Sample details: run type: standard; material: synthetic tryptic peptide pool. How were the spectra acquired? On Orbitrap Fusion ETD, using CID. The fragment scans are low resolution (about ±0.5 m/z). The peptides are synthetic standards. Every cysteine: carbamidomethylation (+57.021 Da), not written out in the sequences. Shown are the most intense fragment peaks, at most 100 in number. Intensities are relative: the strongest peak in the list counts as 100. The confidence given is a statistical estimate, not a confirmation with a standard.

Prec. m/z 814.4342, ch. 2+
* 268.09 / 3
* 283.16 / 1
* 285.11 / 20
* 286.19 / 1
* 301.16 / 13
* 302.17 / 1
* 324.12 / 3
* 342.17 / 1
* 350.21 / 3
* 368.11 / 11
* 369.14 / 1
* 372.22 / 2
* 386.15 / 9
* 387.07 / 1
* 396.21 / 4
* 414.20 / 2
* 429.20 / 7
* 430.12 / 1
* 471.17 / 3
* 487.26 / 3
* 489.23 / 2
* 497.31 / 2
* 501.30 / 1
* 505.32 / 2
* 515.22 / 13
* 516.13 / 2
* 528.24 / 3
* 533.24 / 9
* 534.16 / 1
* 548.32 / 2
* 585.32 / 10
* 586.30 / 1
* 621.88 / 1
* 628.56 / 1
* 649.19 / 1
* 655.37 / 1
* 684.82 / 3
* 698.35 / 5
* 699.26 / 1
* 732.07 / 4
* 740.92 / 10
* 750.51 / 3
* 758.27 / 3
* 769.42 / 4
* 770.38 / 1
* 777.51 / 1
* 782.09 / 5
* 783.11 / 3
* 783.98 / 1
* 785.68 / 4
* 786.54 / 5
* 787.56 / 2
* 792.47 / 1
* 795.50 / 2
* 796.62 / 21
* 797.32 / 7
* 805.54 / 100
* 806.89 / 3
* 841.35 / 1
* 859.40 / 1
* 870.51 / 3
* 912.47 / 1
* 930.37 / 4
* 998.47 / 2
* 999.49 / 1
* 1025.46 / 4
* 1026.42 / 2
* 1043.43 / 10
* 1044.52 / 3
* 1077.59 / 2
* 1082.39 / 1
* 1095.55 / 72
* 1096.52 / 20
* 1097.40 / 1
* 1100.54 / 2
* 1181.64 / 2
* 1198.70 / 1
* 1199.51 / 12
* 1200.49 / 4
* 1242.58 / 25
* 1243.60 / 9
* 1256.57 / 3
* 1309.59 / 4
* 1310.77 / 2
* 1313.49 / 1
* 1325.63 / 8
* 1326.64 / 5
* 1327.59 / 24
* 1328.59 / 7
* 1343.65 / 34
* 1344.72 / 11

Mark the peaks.
268.09 = b2-NH3, 285.11 = b2, 301.16 = y3, 368.11 = b3-H2O, 369.14 = b3-H2O iso1, 372.22 = y4, 386.15 = b3, 387.07 = b3 iso1, 429.20 = y5, 430.12 = y5 iso1, 505.32 = a4, 515.22 = b4-H2O, 528.24 = y6, 533.24 = b4, 534.16 = b4 iso1, 585.32 = y7, 586.30 = y7 iso1, 698.35 = y8, 699.26 = y8 iso1, 740.92 = y15++, 758.27 = b6, 769.42 = y9, 770.38 = y9 iso1, 805.54 = precursor-H2O++, 870.51 = y10, 930.37 = b8, 1025.46 = b9-H2O, 1043.43 = b9, 1044.52 = b9 iso1, 1095.55 = y12, 1096.52 = y12 iso1, 1181.64 = b11-H2O, 1199.51 = b11, 1200.49 = b11 iso1, 1242.58 = y13, 1243.60 = y13 iso1, 1256.57 = b12, 1309.59 = b13-H2O, 1310.77 = b13-H2O iso1, 1325.63 = y14-H2O, 1327.59 = b13, 1328.59 = b13 iso1, 1343.65 = y14, 1344.72 = y14 iso1

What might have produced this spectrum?
FHTFPQTAIGVGAPGK, probability 99%

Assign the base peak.
m/z 805.54 is precursor-H2O++: the whole peptide after loss of water.